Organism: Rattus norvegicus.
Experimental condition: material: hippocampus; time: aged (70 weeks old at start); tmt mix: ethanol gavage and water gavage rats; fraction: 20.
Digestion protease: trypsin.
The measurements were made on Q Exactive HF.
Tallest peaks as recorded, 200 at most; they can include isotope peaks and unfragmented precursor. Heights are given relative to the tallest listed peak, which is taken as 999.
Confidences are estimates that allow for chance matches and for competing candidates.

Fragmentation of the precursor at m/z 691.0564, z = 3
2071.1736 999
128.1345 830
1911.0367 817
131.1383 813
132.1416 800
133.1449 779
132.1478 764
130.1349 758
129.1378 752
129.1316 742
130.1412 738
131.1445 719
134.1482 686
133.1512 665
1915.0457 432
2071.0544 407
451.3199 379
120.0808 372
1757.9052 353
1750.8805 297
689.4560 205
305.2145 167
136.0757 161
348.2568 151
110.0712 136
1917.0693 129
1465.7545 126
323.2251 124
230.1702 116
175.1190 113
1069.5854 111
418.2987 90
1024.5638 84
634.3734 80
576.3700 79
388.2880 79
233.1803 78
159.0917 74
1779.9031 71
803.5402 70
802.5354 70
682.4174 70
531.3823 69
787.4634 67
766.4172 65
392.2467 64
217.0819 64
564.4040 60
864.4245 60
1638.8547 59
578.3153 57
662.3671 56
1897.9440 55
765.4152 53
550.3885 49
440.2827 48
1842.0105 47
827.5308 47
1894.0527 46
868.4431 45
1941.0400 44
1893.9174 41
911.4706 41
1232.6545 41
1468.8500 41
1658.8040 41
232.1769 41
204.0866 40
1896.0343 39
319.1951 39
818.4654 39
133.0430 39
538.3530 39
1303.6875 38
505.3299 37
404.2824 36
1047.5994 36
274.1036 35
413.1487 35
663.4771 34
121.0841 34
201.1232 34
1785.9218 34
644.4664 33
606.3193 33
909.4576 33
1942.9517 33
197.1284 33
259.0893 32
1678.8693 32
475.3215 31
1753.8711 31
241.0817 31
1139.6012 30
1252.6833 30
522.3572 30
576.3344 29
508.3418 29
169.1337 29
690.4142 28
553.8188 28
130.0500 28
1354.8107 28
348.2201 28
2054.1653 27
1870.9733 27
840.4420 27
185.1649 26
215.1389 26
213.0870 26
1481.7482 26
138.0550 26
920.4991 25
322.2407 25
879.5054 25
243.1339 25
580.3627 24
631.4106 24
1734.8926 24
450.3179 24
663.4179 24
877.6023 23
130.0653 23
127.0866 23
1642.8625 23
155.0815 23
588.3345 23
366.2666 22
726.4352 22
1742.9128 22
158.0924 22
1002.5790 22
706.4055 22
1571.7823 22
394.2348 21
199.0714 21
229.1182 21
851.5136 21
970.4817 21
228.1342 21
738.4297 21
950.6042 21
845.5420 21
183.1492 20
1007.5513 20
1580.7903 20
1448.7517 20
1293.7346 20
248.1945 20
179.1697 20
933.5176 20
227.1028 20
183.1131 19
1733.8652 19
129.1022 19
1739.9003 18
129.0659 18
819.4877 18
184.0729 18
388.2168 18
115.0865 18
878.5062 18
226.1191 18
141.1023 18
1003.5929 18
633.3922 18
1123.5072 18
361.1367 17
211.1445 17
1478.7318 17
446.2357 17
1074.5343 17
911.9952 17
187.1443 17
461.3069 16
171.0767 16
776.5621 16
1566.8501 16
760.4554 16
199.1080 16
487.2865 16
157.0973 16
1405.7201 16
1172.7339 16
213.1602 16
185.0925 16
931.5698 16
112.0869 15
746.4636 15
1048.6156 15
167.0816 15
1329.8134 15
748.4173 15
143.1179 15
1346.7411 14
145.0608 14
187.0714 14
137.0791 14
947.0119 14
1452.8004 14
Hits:
- (+304.21)-SINSILDYISTSK(+304.21) + a sodium ion in place of a proton (+21.982 Da) (site open) (40%)
Precursor neutral mass: 2070.147 Da
Fragment assignments: reporter ion = 128.1345; reporter ion = 131.1383; reporter ion = 132.1416; reporter ion = 133.1449; reporter ion = 132.1478; reporter ion = 130.1349; reporter ion = 129.1378; reporter ion = 129.1316; reporter ion = 130.1412; reporter ion = 131.1445; reporter ion = 134.1482; reporter ion = 133.1512; y1 = 451.3199; cleaved tag = 305.2145; Y immonium = 136.0757; b7 = 1069.5854; b1 = 392.2467; b8 = 1232.6545; y2 = 538.3530; b2 = 505.3299; y7 = 1139.6012; y8 = 1252.6833; y4 = 726.4352; y6 = 1002.5790; b4 = 706.4055; b5 = 819.4877; y11 = 1566.8501; Y immonium iso1 = 137.0791; y10 = 1452.8004